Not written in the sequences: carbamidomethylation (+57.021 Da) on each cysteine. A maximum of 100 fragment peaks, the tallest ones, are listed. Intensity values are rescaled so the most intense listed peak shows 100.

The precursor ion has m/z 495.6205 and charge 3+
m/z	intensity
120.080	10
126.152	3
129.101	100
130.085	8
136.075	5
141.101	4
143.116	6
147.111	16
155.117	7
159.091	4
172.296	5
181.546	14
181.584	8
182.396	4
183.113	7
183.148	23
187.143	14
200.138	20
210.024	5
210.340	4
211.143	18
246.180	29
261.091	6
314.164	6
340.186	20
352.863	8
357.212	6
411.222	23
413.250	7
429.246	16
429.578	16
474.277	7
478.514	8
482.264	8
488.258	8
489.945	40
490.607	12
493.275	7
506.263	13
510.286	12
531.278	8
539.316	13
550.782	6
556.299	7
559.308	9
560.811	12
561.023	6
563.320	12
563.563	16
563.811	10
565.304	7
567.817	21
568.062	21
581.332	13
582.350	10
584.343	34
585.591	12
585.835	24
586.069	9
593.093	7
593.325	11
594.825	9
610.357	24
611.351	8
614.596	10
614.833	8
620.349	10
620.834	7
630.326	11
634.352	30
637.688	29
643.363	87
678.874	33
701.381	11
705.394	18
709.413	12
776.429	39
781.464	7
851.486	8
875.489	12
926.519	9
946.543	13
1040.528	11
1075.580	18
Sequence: KAPLEAVAAKMEVK
Match probability: 0.99
Theoretical neutral mass: 1483.8432 Da; Precursor error: -2.4 ppm; Bond coverage: 12 of 13; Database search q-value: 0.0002; From protein: Secretoglobin family 1D member 1 (SCGB1D1, O95968); Organism: Homo sapiens; Order not shown by the fragments: M11-E12
Matched peaks: [(129.101, "y1-18"), (130.085, "y1-17"), (147.111, "y1"), (183.113, "b2-17"), (183.148, "int. PL-28"), (200.138, "b2"), (211.143, "int. PL"), (246.180, "y2"), (261.091, "int. ME"), (340.186, "int. PLE"), (357.212, "y3-18"), (411.222, "int. APLE"), (429.246, "y8-18(2+)"), (488.258, "y4-18"), (489.945, "prec-17(3+)"), (506.263, "y4"), (510.286, "int. PLEAV"), (539.316, "b5"), (585.835, "y11-18(2+)"), (593.325, "b6-17"), (594.825, "y11(2+)"), (610.357, "b6"), (620.349, "b12(2+)"), (634.352, "y5"), (643.363, "y12(2+)"), (678.874, "y13(2+)"), (705.394, "y6"), (709.413, "b7"), (776.429, "y7"), (851.486, "b9"), (875.489, "y8"), (946.543, "y9"), (1075.580, "y10")]

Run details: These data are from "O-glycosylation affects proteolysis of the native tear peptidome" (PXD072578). Taxonomy: Homo sapiens. Tear proteins reduced (DTT) and alkylated (IAA), passed through 10 kDa filter; filtrate peptides desalted on Strata-X SPE; nanoLC on Ultimate3000 with Orbitrap Eclipse, HCD-product-dependent ETD/EThcD; Byonic search. Experimental condition: material: tear fluid; extract: endogenous peptides (10 kDa filtrate). Note that the peptides were measured with no protease digestion. How were the spectra acquired? On Orbitrap Eclipse, using HCD.